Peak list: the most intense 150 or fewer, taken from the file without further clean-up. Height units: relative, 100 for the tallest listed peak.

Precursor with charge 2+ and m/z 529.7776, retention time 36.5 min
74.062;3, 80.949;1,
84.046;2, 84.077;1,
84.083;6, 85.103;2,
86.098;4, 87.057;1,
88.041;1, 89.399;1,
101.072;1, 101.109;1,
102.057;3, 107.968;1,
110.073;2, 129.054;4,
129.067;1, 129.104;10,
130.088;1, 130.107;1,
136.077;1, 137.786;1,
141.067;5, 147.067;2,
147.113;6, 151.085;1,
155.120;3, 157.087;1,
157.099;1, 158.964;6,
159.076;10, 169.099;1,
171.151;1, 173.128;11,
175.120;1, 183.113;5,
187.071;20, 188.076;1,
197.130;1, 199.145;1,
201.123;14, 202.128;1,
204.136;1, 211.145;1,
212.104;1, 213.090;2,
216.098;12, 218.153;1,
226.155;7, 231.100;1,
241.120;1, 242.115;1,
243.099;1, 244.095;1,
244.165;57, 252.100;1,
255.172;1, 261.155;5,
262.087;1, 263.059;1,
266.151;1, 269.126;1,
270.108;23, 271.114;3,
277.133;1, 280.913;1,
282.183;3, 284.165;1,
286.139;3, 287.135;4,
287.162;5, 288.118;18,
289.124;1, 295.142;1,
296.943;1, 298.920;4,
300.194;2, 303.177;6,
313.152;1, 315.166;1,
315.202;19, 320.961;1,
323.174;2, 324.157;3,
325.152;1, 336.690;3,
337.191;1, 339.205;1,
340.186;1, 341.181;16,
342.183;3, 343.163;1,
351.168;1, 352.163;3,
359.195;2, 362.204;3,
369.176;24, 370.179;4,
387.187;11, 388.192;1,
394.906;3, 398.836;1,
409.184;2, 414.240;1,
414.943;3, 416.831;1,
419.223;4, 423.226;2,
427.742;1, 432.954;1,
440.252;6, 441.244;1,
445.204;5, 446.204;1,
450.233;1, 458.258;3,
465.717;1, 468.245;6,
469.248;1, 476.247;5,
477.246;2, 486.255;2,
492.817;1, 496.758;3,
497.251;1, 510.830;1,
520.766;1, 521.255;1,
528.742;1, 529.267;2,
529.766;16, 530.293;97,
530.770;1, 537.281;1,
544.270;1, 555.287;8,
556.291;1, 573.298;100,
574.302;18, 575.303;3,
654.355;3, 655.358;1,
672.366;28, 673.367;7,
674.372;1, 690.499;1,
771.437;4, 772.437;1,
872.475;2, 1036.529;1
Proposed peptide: GETVVPGGTGGK - secure, 99%
Calculated mass: 1057.5404 Da; Precursor mass error: +0.2 ppm; Bond coverage: 10 of 11; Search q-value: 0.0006; Protein: Em-like protein GEA6 (EM6, Q02973); Protein's organism: Arabidopsis thaliana; Observed mass: 1057.541 Da; Residues whose order the peaks leave open: G1-E2
Assigned peaks: 573.298 [y7]; 672.366 [y8]; 369.176 [b4-H2O]; 270.108 [b3-H2O]; 187.071 [b2]; 288.118 [b3]; 574.302 [y7 13C]; 201.123 [int(TV)]; 216.098 [int(GGT)]; 387.187 [b4]; 173.128 [int(TV-CO)]; 159.076 [a2]; 555.287 [y7-H2O]; 673.367 [y8 13C]; 468.245 [b5-H2O]; 147.113 [y1]; 183.113 [int(TV-H2O)]; 476.247 [y6]; 261.155 [y3]; 370.179 [b4-H2O 13C]; 419.223 [y5]; 771.437 [y9]; 336.690 [y8++]; 575.303 [y7 13C2]; 271.114 [b3-H2O 13C]; 282.183 [int(TVV-H2O)]; 362.204 [y4]; 654.355 [y8-H2O]; 458.258 [a5]; 300.194 [int(TVV)]; 359.195 [a4]; 486.255 [b5]; 477.246 [y6 13C]; 872.475 [y10]; 101.109 [K immonium]; 199.145 [int(VV)]; 655.358 [y8-H2O 13C]; 469.248 [b5-H2O 13C]; 313.152 [int(PGGT)]; 556.291 [y7-H2O 13C]; 520.766 [precursor-H2O++]; 188.076 [b2 13C]; 772.437 [y9 13C]; 171.151 [int(VV-CO)]; 212.104 [int(PGG)]; 289.124 [b3 13C]; 388.192 [b4 13C]; 231.100 [int(ET)]; 130.088 [y1-NH3]; 674.372 [y8 13C2]; 202.128 [int(TV) 13C]; 337.191 [y8++ 13C]; 204.136 [y2]; 427.742 [y10-H2O++]

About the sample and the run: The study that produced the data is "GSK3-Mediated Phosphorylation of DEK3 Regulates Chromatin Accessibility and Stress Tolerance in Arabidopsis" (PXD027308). Biological source: Arabidopsis thaliana. Digestion of the proteins employed trypsin. Note that the data were acquired on Q Exactive with HCD fragmentation.